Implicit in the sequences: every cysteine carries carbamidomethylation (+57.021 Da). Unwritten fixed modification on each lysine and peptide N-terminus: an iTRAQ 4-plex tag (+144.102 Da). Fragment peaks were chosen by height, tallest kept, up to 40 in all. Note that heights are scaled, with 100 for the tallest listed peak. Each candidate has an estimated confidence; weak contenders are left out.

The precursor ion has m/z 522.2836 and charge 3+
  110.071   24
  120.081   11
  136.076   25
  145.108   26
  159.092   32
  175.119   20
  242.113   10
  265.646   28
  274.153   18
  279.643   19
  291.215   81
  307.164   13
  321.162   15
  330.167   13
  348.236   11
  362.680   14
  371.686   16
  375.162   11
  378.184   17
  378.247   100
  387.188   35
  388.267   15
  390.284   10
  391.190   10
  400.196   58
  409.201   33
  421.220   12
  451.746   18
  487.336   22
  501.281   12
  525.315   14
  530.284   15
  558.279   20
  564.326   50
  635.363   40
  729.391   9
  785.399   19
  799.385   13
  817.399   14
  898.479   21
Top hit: EFHTTGLAWSK (near certain)
Mods: only the fixed ones
Chemical formula: C67[13C]6H109N17[15N]2O19
Calculated mass: 1563.8289 Da
Intensity explained: 65%
Protein's organism: Mus musculus
Observed mass: 1563.829 Da
Peak annotations:
- 291.215: y1
- 378.247: y2
- 564.326: y3
- 635.363: y4
- 274.153: b1
- 421.220: b2
- 558.279: b3
- 279.643: b3(2+)
- 330.167: b4(2+)
- 817.399: b6
- 409.201: b6(2+)
- 321.162: b4-H2O(2+)
- 371.686: b5-H2O(2+)
- 799.385: b6-H2O
- 400.196: b6-H2O(2+)
- 530.284: a3
- 110.071: immonium H
- 120.081: immonium F
- 159.092: immonium W
- 145.108: whole tag

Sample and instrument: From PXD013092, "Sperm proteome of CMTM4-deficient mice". The sample was prepared from Mus musculus. The sample: material: sperm; itraq mix: Cmtm4 knockout and wild type. Proteolysis: trypsin. Spectra were acquired on Q Exactive.